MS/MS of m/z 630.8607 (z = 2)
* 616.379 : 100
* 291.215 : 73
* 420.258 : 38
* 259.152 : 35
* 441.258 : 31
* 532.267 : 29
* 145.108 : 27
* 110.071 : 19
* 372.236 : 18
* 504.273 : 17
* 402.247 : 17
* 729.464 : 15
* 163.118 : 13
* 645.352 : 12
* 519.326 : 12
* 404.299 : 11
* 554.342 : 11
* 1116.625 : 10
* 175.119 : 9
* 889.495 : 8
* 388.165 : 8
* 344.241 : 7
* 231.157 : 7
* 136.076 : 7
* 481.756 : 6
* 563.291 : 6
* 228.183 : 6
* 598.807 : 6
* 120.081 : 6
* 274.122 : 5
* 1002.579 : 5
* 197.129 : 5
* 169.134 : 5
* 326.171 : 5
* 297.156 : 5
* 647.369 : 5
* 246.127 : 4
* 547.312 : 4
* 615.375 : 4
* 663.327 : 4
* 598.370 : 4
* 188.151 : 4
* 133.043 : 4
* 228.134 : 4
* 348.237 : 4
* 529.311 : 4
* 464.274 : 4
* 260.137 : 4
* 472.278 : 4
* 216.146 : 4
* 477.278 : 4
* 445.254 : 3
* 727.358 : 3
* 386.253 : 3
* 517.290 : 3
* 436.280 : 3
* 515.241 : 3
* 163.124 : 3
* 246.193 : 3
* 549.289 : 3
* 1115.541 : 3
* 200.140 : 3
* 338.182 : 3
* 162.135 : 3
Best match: [+144.1021]-NLC[+57.0215]LPVEK[+144.1021] - 0.90
PTMs: an iTRAQ 4-plex tag on the N-terminus, carbamidomethylation on C3 and an iTRAQ 4-plex tag on K8
Chemical formula: C50[13C]6H97N13[15N]2O15S
Precursor error: -6.6 ppm
Explained intensity: 66%
Bonds covered: 7 of 7
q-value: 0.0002
Species: Mus musculus
Precursor neutral mass: 1259.707 Da
Ion assignments: 133.043 Imm-C(cam), 145.108 tag ion, 169.134 int(PV-CO), 197.129 int(PV), 231.157 a1, 246.127 int(LC[+57.0215]-CO), 259.152 b1, 274.122 int(LC[+57.0215]), 291.215 y1, 326.171 int(PVE), 344.241 a2, 372.236 b2, 402.247 y2-H2O, 420.258 y2, 445.254 y6^2, 504.273 a3, 515.241 b3-NH3, 519.326 y3, 532.267 b3, 598.370 y4-H2O, 616.379 y4, 645.352 b4, 729.464 y5, 889.495 y6, 1002.579 y7

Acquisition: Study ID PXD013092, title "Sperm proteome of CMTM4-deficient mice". The material is from Mus musculus. Conditions of this sample: material: sperm; itraq mix: Cmtm4 knockout and wild type. Proteins were cut into peptides with trypsin. These spectra were measured on Q Exactive.